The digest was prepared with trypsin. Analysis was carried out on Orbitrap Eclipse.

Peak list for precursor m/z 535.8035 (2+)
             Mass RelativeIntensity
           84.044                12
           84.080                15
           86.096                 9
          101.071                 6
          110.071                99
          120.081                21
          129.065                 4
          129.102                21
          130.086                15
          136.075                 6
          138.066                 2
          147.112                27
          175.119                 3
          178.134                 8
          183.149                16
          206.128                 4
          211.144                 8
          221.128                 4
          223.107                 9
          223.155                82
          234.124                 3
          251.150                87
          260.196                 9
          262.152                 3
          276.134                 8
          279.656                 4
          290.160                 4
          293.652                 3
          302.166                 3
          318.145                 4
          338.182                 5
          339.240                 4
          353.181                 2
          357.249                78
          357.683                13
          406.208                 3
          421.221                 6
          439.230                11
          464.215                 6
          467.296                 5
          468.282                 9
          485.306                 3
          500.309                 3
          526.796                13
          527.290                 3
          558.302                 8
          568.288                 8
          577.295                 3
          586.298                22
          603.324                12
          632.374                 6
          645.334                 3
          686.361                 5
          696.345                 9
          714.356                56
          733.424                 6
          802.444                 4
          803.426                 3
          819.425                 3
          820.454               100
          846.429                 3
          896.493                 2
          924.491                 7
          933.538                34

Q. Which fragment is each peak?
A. 147.112: y1; 260.196: y2; 357.249: y3; 485.306: y4; 632.374: y5; 733.424: y6; 820.454: y7; 933.538: y8; 251.150: b2; 338.182: b3; 439.230: b4; 586.298: b5; 293.652: b5^2; 714.356: b6; 357.683: b6^2; 406.208: b7^2; 924.491: b8; 129.102: y1-18; 130.086: y1-17; 339.240: y3-18; 467.296: y4-18; 468.282: y4-17; 802.444: y7-18; 803.426: y7-17; 421.221: b4-18; 568.288: b5-18; 696.345: b6-18; 223.155: a2; 558.302: a5; 686.361: a6; 896.493: a8; 526.796: parent-18^2; 527.290: parent-17^2; 183.149: internal PL-28; 211.144: internal PL; 276.134: internal FQ; 464.215: internal STFQ; 84.044: Q-17 immonium; 84.080: K-17 immonium; 86.096: L/I immonium; 101.071: Q immonium; 110.071: H immonium; 120.081: F immonium

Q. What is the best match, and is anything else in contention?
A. HLSTFQPLK
Assignment confidence: 99%

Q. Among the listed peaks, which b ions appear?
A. b2, b3, b4, b5, b6, b7 and b8.